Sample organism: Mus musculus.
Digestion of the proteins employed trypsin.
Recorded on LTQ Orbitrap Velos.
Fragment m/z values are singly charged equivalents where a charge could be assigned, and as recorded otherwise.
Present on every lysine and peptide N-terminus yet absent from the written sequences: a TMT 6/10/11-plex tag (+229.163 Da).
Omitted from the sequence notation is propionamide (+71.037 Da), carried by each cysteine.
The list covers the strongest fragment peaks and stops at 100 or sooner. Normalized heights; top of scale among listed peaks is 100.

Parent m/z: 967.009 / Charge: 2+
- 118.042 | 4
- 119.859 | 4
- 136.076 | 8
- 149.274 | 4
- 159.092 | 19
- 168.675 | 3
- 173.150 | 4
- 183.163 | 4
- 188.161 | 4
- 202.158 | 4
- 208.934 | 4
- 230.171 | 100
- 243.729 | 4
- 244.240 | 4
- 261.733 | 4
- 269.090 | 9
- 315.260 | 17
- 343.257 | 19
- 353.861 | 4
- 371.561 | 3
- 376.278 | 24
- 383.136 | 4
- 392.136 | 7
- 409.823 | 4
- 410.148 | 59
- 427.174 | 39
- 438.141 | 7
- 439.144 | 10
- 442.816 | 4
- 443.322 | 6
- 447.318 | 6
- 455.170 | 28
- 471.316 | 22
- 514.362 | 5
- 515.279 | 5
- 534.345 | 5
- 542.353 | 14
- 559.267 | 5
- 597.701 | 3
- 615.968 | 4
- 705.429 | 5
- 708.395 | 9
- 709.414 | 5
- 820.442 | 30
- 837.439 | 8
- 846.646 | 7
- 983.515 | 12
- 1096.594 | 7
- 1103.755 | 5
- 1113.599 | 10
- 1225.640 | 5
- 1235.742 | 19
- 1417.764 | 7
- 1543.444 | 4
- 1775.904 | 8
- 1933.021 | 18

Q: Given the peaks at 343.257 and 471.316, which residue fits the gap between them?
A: For a gap of 128.059, the match is glutamine (Q), with residue mass 128.059.

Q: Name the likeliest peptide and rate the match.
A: IQAYDYLECSAK (0.99)

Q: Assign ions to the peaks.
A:
m/z 136.076: imm(Y)
m/z 230.171: tag ion
m/z 315.260: a_1
m/z 343.257: b_1
m/z 376.278: y_1
m/z 443.322: a_2
m/z 447.318: y_2
m/z 471.316: b_2
m/z 514.362: a_3
m/z 534.345: y_3
m/z 542.353: b_3
m/z 708.395: y_4
m/z 820.442: b_5
m/z 837.439: y_5
m/z 983.515: b_6
m/z 1096.594: b_7
m/z 1113.599: y_7
m/z 1225.640: b_8
m/z 1933.021: p

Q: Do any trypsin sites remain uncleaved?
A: No missed cleavages.